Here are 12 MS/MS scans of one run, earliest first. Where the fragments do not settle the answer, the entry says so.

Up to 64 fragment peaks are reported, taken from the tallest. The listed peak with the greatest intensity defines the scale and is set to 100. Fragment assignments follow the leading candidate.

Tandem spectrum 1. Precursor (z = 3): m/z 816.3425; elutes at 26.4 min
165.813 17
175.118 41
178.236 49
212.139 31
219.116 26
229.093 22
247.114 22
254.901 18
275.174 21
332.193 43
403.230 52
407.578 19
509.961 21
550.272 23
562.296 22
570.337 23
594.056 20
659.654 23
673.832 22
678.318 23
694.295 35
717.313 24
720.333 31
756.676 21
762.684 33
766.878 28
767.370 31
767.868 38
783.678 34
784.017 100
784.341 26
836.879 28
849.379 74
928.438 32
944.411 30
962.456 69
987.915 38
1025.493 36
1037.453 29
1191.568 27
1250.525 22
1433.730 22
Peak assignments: 275.174 y2+, 332.193 y3+, 403.230 y4+, 720.333 y7+, 849.379 y8+, 962.456 y9+, 550.272 y10++, 678.318 b6+, 944.411 y18-H3PO4++, 987.915 y19-H3PO4++, 1037.453 y20-H3PO4++, 212.139 b2-CH4SO+, 717.313 b7-H2O+, 1250.525 b12-H3PO4+, 694.295 b13-H3PO4++, 783.678 p-H3PO4+++
Likeliest peptide: KM(ox)VSSEGSTES(ph)EHLEGMEAGQK (prob. 45%) or KM(ox)VSSEGS(ph)TESEHLEGMEAGQK (prob. 25%) or KM(ox)VSSEGST(ph)ESEHLEGMEAGQK (prob. 20%) or KM(ox)VSS(ph)EGSTESEHLEGMEAGQK (prob. 10%)
These differ only in where the modification sits.
Taxon: Mus musculus; Neutral mass: 2446.006 Da

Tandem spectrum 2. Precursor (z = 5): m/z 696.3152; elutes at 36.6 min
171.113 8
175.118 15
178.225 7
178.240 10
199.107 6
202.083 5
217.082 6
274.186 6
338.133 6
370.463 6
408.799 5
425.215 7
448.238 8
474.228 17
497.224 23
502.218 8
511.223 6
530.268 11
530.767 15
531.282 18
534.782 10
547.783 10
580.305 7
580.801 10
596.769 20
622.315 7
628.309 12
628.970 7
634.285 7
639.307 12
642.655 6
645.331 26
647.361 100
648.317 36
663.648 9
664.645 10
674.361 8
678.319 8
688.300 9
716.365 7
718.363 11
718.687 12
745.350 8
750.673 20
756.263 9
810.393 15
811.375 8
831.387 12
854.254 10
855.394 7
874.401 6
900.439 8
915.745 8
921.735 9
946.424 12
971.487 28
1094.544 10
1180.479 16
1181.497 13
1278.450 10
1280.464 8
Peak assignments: 175.118 y1+, 274.186 y2+, 531.282 y4+, 645.331 y5+, 716.365 y6+, 831.387 y7+, 946.424 y8+, 810.393 b7+, 474.228 b8++, 530.767 b9++, 580.305 b10++, 628.309 y5-NH3+, 596.769 y10-H2O++, 678.319 b6-H2O+, 622.315 b11-NH3++, 900.439 b16-H3PO4++, 580.801 b10++ M+1
Likeliest peptide: RHSSDINHLVTQGRES(ph)PEGSYTDDANQEVR (prob. 55%) or RHSSDINHLVT(ph)QGRESPEGSYTDDANQEVR (prob. 10%) or RHSSDINHLVTQGRESPEGSY(ph)TDDANQEVR (prob. 10%) or RHSSDINHLVTQGRESPEGSYT(ph)DDANQEVR (prob. 10%)
These differ only in where the modification sits.
Taxon: Mus musculus; Neutral mass: 3476.540 Da

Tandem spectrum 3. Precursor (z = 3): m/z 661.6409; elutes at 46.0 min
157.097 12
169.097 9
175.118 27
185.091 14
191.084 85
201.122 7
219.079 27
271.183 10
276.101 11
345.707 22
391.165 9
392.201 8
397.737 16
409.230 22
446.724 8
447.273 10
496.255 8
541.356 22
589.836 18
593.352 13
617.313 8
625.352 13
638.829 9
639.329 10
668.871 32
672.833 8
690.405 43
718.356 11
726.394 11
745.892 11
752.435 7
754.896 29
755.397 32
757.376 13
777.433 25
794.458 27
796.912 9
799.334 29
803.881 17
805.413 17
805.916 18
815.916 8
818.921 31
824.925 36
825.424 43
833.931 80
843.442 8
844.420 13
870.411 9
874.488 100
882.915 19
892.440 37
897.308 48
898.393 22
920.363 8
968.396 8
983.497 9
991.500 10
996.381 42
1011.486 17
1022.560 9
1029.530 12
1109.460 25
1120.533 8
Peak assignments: 175.118 y1+, 541.356 y4+, 271.183 y4++, 892.440 y7+, 446.724 y7++, 991.500 y8+, 496.255 y8++, 638.829 y11++, 803.881 y15++, 882.915 y17++, 219.079 b2+, 276.101 b3+, 794.458 y7-H3PO4+, 397.737 y7-H3PO4++, 447.273 y8-H3PO4++, 1022.560 y9-H3PO4+, 589.836 y11-H3PO4++, 625.352 y12-H3PO4++, 668.871 y13-H3PO4++, 754.896 y15-H3PO4++, 805.413 y16-H3PO4++, 833.931 y17-H3PO4++, 191.084 a2+, 157.097 internal GV, 185.091 internal PS, 639.329 y11++ M+1, 755.397 y15-H3PO4++ M+1, 805.916 y16-H3PO4++ M+1
Likeliest peptide: SMGTGDSAGVEVPSS(ph)PLRR (prob. 85%) or SMGTGDSAGVEVPS(ph)SPLRR (prob. 15%)
These differ only in where the modification sits.
Monoisotopic mass: 1981.8929 Da; Bonds covered: 8 of 18; Taxon: Mus musculus; Neutral mass: 1981.901 Da

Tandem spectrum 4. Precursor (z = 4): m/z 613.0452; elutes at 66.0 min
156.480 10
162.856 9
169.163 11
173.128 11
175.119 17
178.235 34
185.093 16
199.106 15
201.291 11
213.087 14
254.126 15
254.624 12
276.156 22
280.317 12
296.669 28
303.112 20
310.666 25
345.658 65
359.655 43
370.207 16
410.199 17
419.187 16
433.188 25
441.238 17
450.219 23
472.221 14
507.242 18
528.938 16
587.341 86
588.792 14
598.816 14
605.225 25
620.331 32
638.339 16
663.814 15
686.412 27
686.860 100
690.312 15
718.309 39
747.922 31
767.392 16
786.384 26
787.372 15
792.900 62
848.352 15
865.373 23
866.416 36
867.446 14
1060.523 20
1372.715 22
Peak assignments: 276.156 y2+, 587.341 y5+, 686.412 y6+, 1060.523 y9+, 638.339 y11++, 1372.715 y12+, 686.860 y12++, 792.900 y14++, 528.938 y14+++, 605.225 b5+, 303.112 b5++, 718.309 b6+, 359.655 b6++, 865.373 b7+, 433.188 b7++, 450.219 b4-H3PO4+, 507.242 b5-H3PO4+, 254.126 b5-H3PO4++, 620.331 b6-H3PO4+, 310.666 b6-H3PO4++, 767.392 b7-H3PO4+, 848.352 b7-NH3+, 690.312 a6+, 185.093 internal PS, 199.106 internal PT, 213.087 internal PD, 441.238 internal PTIE
Likeliest peptide: SRS(ph)HGIFPDPSKDMQVPTIEK (prob. 75%) or S(ph)RSHGIFPDPSKDMQVPTIEK (prob. 25%)
These differ only in where the modification sits.
Taxon: Mus musculus; Neutral mass: 2448.152 Da

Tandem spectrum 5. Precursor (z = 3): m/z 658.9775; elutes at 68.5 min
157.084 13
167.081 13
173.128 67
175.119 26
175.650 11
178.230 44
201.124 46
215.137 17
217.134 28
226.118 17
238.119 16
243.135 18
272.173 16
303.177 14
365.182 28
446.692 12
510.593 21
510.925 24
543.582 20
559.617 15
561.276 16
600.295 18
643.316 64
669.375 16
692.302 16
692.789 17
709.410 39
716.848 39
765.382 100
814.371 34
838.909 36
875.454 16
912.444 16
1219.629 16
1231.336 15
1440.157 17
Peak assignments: 175.119 y1+, 272.173 y2+, 709.410 y6+, 692.302 y11++, 814.371 y13++, 201.124 b2+, 643.316 y11-H3PO4++, 716.848 y12-H3PO4++, 765.382 y13-H3PO4++, 838.909 y14-H3PO4++, 173.128 a2+
Likeliest peptide: TVFPFSYQES(ph)PPRSPR (prob. 65%) or TVFPFS(ph)YQESPPRSPR (prob. 15%) or TVFPFSYQESPPRS(ph)PR (prob. 10%)
These differ only in where the modification sits.
Taxon: Mus musculus; Neutral mass: 1973.911 Da

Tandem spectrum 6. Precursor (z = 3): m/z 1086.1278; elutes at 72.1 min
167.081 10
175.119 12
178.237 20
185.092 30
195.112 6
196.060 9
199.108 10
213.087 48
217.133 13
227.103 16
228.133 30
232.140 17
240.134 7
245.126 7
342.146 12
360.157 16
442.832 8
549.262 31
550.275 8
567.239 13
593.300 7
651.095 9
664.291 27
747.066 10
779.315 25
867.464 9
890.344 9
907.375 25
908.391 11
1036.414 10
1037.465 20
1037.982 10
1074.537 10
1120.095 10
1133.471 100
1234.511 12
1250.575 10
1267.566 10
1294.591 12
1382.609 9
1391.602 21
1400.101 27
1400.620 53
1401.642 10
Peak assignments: 175.119 y1+, 232.140 y2+, 549.262 y5+, 664.291 y6+, 779.315 y7+, 907.375 y8+, 1036.414 y9+, 1133.471 y10+, 567.239 y10++, 1234.511 y11+, 213.087 b2+, 360.157 b3+, 890.344 y8-NH3+, 342.146 b3-H2O+, 185.092 a2+, 199.108 internal TP, 217.133 internal PF-CO, 227.103 internal PE, 245.126 internal PF
Likeliest peptide: DPFPDVVRLEEQDS(ph)GGSNTPEQDDTSEGR (prob. 50%) or DPFPDVVRLEEQDSGGS(ph)NTPEQDDTSEGR (prob. 35%) or DPFPDVVRLEEQDSGGSNT(ph)PEQDDTSEGR (prob. 5%)
These differ only in where the modification sits.
Taxon: Mus musculus; Neutral mass: 3255.362 Da

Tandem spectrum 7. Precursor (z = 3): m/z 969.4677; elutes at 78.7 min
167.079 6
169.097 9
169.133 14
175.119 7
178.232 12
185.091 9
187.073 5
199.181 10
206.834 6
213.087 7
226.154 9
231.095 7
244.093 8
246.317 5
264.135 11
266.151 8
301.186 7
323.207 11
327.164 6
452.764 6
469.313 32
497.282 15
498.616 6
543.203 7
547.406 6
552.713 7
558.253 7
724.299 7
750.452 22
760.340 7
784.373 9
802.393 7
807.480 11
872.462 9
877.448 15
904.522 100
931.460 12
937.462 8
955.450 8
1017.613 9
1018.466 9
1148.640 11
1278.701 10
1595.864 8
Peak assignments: 469.313 y4+, 750.452 y7+, 807.480 y8+, 904.522 y9+, 452.764 y9++, 1017.613 y10+, 1148.640 y11+, 244.093 b2+, 802.393 b7+, 784.373 b7-H2O+, 931.460 b8-H2O+, 1018.466 b9-H3PO4+, 167.079 internal PS-H2O, 185.091 internal PS, 213.087 internal ET-H2O, 226.154 internal PK, 231.095 internal ET, 323.207 internal PPK
Likeliest peptide: NESKETLFS(ph)PVSTEEMLPGPPSPPKK (prob. 60%) or NESKETLFSPVS(ph)TEEMLPGPPSPPKK (prob. 10%) or NES(ph)KETLFSPVSTEEMLPGPPSPPKK (prob. 5%) or NESKETLFSPVST(ph)EEMLPGPPSPPKK (prob. 5%)
These differ only in where the modification sits.
Neutral mass: 2905.381 Da

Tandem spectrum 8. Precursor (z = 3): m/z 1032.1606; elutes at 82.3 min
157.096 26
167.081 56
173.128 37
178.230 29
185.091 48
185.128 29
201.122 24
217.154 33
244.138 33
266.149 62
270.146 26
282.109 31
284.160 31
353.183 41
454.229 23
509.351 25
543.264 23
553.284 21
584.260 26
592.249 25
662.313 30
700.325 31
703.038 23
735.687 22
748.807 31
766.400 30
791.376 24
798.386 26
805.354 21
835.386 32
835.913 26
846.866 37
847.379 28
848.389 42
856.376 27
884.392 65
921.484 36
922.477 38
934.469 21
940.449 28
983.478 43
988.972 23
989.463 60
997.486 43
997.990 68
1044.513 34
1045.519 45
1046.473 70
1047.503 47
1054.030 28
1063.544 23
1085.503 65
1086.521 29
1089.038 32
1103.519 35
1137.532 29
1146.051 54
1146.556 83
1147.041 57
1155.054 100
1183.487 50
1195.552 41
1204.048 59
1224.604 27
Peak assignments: 217.154 y2+, 244.138 b2+, 1183.487 b9+, 592.249 b9++, 748.807 b12++, 805.354 b13++, 884.392 b15++, 989.463 b17++, 1046.473 b18++, 1146.556 b20++, 1204.048 b21++, 1085.503 b9-H3PO4+, 543.264 b9-H3PO4++, 846.866 b14-H2O++, 847.379 b14-NH3++, 835.386 b15-H3PO4++, 997.486 b18-H3PO4++, 1054.030 b19-H3PO4++, 1137.532 b20-H2O++, 1155.054 b21-H3PO4++, 1195.552 b21-NH3++, 266.149 internal PSV-H2O, 284.160 internal PSV, 997.990 b18-H3PO4++ M+1
Likeliest peptide: RSS(ph)KDTQYHPTDITGPLNLSDPSVSTVV (prob. 40%) or RSSKDT(ph)QYHPTDITGPLNLSDPSVSTVV (prob. 25%) or RS(ph)SKDTQYHPTDITGPLNLSDPSVSTVV (prob. 20%)
These differ only in where the modification sits.
Taxon: Mus musculus; Neutral mass: 3093.460 Da

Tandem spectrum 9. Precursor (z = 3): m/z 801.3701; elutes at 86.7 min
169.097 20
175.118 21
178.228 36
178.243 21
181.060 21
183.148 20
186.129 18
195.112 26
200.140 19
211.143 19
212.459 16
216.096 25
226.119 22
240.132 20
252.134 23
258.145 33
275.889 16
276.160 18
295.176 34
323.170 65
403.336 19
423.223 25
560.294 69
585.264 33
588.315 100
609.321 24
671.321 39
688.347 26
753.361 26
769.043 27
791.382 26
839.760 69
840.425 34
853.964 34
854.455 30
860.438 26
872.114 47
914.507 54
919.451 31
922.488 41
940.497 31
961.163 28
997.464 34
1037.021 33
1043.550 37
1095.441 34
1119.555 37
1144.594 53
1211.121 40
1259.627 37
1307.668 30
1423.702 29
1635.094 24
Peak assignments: 276.160 y2+, 423.223 y3+, 560.294 y4+, 688.347 y5+, 914.507 y7+, 1043.550 y8+, 1144.594 y9+, 1307.668 y10+, 860.438 y14++, 216.096 b2+, 1095.441 b10+, 258.145 y2-H2O+, 671.321 y5-NH3+, 585.264 b6-H3PO4+, 997.464 b10-H3PO4+
Likeliest peptide: SQKGDS(ph)PSIDYTELLQHFEK (prob. 80%) or S(ph)QKGDSPSIDYTELLQHFEK (prob. 20%)
These differ only in where the modification sits.
Taxon: Mus musculus; Neutral mass: 2401.088 Da

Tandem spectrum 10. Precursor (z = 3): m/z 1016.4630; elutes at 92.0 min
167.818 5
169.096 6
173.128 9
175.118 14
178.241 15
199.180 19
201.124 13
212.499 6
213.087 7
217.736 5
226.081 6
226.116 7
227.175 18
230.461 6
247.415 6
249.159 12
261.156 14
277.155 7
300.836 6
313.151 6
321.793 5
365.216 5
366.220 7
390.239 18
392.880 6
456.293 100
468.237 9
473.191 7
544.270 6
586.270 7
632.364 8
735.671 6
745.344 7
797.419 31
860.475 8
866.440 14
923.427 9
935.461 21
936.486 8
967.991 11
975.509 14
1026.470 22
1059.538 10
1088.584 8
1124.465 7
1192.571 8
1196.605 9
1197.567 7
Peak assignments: 175.118 y1+, 456.293 y4+, 797.419 y7+, 227.175 b2+, 390.239 b3+, 632.364 b5+, 860.475 b7+, 975.509 b8+, 1088.584 b9+, 277.155 y5-H2O++, 866.440 y8-H3PO4+, 1026.470 y9-H3PO4+, 199.180 a2+, 169.096 internal PA, 173.128 internal LS-CO, 201.124 internal LS, 213.087 internal DP, 473.191 internal EDLD
Likeliest peptide: ILYLEDLDLSSSESGTTVC(cam)S(ph)PEDPALR (prob. 90%)
Monoisotopic mass: 3046.3730 Da; Bonds covered: 9 of 26; Taxon: Mus musculus; Neutral mass: 3046.367 Da

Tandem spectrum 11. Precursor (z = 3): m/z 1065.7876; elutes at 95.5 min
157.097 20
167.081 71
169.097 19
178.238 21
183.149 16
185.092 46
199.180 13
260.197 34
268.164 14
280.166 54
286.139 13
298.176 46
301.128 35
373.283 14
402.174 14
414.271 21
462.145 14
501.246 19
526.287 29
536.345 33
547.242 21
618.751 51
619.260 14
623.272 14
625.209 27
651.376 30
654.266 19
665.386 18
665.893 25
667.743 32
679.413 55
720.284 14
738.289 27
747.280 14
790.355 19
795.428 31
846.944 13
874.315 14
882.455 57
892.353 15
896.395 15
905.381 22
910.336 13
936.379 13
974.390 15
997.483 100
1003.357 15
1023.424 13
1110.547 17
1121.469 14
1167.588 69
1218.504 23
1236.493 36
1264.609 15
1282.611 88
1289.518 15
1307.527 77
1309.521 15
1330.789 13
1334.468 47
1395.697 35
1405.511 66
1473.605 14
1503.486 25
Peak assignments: 260.197 y2+, 373.283 y3+, 536.345 y4+, 651.376 y5+, 795.428 y7+, 882.455 y8+, 997.483 y9+, 1167.588 y11+, 1282.611 y12+, 1395.697 y13+, 846.944 y16++, 301.128 b2+, 402.174 b3+, 501.246 b4+, 1003.357 b8+, 1503.486 b12+, 1264.609 y12-H2O+, 790.355 b7-H3PO4+, 905.381 b8-H3PO4+, 1334.468 b11-H3PO4+, 667.743 b11-H3PO4++, 1405.511 b12-H3PO4+, 157.097 internal VG, 167.081 internal PS-H2O, 169.097 internal AP, 185.092 internal PS, 280.166 internal PSL-H2O, 286.139 internal IDG, 298.176 internal PSL, 526.287 internal PSLID
Likeliest peptide: HYTVGS(ph)YDS(ph)FDAPSLIDGIDSGSDYIIK (prob. 95%)
Monoisotopic mass: 3194.3410 Da; Bonds covered: 15 of 27; Taxon: Mus musculus; Neutral mass: 3194.341 Da

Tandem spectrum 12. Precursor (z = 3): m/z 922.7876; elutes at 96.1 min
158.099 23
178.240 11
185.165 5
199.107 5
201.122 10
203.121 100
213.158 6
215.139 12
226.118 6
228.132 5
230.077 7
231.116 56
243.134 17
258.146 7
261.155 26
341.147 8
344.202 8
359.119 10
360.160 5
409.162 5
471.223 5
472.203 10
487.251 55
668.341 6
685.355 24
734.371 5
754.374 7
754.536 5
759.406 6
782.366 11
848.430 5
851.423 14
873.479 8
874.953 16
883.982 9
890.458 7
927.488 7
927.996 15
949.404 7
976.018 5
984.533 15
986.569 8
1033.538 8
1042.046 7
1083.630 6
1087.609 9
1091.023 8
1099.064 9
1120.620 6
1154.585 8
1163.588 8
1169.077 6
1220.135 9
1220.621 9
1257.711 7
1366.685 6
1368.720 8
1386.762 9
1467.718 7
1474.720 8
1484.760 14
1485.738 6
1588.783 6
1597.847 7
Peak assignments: 261.155 y2+, 487.251 y4+, 685.355 y6+, 949.404 y8+, 231.116 b2+, 344.202 b3+, 754.374 y7-H3PO4+, 851.423 y8-H3PO4+, 1120.620 y10-H3PO4+, 1368.720 y12-H3PO4+, 782.366 y13-H2O++, 883.982 y16-H3PO4++, 927.488 y17-H3PO4++, 203.121 a2+, 185.165 internal VI-CO, 199.107 internal PT, 201.122 internal LS, 213.158 internal VI, 215.139 internal IE-CO, 230.077 internal ND, 243.134 internal IE, 258.146 internal LSG, 341.147 internal PEN, 359.119 internal END, 472.203 internal IEND, 927.996 y17-H3PO4++ M+1
Likeliest peptide: MVIENDLSGLIDFTRLPS(ph)PTPENK (prob. 90%)
Monoisotopic mass: 2765.3347 Da; Bonds covered: 6 of 23; Taxon: Mus musculus; Neutral mass: 2765.341 Da

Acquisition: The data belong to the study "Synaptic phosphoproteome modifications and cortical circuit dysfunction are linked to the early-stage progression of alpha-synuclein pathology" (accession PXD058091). Organism(s): Mus musculus. Sample conditions: strain: C57; material: sensorimotor cortex homogenate; treatment: alpha-synuclein preformed fibrils; time: 3 months post-injection; extract: phosphopeptide enrichment (PolyMAC). Digestion enzyme: trypsin. MS2 spectra: HCD, acquired on Orbitrap Fusion Lumos.